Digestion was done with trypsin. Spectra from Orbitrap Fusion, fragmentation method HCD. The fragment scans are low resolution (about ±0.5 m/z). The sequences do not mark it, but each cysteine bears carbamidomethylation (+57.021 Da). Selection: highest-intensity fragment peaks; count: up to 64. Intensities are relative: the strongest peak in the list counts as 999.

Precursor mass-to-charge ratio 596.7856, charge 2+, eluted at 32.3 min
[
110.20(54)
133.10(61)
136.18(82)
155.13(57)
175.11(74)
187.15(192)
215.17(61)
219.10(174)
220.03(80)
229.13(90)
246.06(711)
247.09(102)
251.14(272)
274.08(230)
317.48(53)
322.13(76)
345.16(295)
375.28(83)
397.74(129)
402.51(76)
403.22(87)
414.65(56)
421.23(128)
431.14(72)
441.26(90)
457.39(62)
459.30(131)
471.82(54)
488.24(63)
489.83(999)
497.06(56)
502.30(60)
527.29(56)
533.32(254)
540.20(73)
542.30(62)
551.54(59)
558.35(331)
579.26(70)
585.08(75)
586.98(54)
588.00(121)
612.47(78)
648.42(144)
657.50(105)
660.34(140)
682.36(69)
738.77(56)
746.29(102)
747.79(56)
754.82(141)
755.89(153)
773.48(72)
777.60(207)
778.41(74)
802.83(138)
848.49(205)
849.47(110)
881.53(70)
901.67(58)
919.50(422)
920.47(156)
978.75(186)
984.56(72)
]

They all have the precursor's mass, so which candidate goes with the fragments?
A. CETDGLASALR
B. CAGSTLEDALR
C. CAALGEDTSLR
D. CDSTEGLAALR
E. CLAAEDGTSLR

It's E: CLAAEDGTSLR.

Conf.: confident
Labelled peaks: y_1 = 175.11 | y_3 = 375.28 | y_5 = 533.32 | y_6 = 648.42 | y_8 = 848.49 | y_9 = 919.50 | b_2 = 274.08 | b_3 = 345.16 | b_6 = 660.34 | y_4-NH3 = 459.30 | b_5-H2O = 527.29 | a_1 = 133.10 | a_2 = 246.06 | p-H2O²⁺ = 588.00 | y_8 iso1 = 849.47 | y_9 iso1 = 920.47